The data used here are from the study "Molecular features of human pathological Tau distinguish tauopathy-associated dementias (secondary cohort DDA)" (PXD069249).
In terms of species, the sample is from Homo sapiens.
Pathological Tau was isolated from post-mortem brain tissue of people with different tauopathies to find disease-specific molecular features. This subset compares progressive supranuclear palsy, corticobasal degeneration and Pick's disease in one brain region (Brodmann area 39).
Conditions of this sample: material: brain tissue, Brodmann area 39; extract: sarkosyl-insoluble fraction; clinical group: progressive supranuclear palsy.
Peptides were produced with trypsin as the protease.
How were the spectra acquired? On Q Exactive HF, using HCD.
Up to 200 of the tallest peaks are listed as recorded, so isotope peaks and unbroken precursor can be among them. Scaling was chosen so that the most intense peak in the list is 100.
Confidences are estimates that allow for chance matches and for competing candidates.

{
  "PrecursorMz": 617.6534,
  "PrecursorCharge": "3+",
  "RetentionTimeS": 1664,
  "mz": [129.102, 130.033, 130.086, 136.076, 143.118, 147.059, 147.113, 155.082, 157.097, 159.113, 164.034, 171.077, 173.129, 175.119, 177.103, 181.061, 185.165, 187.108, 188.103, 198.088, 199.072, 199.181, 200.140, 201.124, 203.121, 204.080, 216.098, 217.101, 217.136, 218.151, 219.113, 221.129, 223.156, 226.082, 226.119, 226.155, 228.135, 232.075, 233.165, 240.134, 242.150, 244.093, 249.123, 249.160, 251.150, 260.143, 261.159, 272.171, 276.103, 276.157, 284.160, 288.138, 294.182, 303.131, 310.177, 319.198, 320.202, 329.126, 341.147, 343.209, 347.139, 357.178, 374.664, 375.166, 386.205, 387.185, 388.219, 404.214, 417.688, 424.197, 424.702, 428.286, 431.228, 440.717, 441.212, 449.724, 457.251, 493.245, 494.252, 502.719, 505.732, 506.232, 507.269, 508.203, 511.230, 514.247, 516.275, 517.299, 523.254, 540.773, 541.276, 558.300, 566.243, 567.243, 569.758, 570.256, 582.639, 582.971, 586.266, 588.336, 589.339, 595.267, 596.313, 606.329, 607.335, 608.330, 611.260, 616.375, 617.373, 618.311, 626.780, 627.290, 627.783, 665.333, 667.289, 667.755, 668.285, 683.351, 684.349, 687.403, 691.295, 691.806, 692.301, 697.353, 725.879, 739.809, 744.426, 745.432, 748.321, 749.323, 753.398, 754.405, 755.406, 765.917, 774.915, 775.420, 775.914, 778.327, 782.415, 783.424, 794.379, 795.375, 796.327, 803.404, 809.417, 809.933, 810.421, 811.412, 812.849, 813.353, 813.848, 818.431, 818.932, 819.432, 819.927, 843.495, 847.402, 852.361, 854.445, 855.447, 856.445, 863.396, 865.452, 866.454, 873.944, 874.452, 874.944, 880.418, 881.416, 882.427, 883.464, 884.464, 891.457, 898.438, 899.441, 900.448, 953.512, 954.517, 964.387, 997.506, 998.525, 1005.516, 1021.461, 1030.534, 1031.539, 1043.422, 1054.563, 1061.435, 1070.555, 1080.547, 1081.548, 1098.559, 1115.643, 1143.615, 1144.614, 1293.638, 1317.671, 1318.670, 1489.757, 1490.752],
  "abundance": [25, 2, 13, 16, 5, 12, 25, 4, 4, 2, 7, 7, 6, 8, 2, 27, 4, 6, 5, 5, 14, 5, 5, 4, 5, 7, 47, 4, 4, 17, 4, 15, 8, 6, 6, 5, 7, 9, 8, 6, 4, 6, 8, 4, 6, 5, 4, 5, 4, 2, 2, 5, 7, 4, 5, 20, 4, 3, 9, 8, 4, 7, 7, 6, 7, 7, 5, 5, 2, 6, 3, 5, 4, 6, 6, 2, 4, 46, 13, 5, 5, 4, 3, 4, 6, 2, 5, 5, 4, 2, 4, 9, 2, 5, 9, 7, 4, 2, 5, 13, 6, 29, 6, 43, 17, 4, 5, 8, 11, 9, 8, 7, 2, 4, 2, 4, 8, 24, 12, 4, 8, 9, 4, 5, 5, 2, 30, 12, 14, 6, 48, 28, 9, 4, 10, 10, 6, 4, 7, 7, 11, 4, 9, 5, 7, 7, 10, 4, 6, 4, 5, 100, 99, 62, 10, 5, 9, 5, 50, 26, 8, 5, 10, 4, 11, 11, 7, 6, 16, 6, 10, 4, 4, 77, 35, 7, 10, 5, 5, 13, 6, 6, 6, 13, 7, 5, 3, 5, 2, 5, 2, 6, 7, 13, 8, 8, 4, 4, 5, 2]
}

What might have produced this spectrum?
SQSVRPGADVTFIC[+71.0371]TAK (prob. 0.99)

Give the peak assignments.
129.102: y(1)-H2O, 130.086: y(1)-NH3, 147.113: y(1), 155.082: int. PG, 159.113: int. SV-CO, 187.108: int. SV, 188.103: a(2), 198.088: b(2)-H2O, 199.072: b(2)-NH3, 200.140: y(2)-H2O, 201.124: y(2)-NH3, 216.098: b(2), 217.101: b(2) M+1, 218.151: y(2), 221.129: int. TF-CO, 226.119: int. PGA, 233.165: int. FI-CO, 244.093: int. GAD, 249.123: int. TF, 260.143: int. IC[+71.0371]-CO, 261.159: int. FI, 276.103: int. C[+71.0371]T, 288.138: int. IC[+71.0371], 303.131: b(3), 319.198: y(3), 320.202: y(3) M+1, 329.126: int. C[+71.0371]TA-H2O, 341.147: int. PGAD, 343.209: int. SVR, 347.139: int. C[+71.0371]TA, 387.185: int. ADVT, 440.717: b(9)-H2O^2, 441.212: b(9)-NH3^2, 449.724: b(9)^2, 493.245: y(4), 494.252: y(4) M+1, 540.773: b(11)-H2O^2, 541.276: b(5)-NH3, 558.300: b(5), 606.329: y(5), 607.335: y(5) M+1, 753.398: y(6), 754.405: y(6) M+1, 755.406: y(6) M+2, 765.917: y(14)-H2O^2, 774.915: y(14)^2, 775.420: y(14)^2 M+1, 818.431: y(15)^2, 818.932: y(15)^2 M+1, 819.432: y(15)^2 M+2, 819.927: y(15)^2 M+3, 854.445: y(7), 855.447: y(7) M+1, 856.445: y(7) M+2, 873.944: y(16)-NH3^2, 874.452: y(16)-NH3^2 M+1, 881.416: b(9)-NH3, 882.427: b(9)-NH3 M+1, 898.438: b(9), 899.441: b(9) M+1, 900.448: b(9) M+2, 953.512: y(8), 954.517: y(8) M+1, 997.506: b(10), 1070.555: a(11), 1080.547: b(11)-H2O, 1081.548: b(11)-H2O M+1, 1098.559: b(11)

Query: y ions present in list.
y1, y2, y3, y4, y5, y6, y7, y8, y14 and y15.

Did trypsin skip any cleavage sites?
None present.

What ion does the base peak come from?
Identity of m/z 818.431: y(15)^2 - the last 15 residues (SVRPGADVTFICTAK), charge 2+.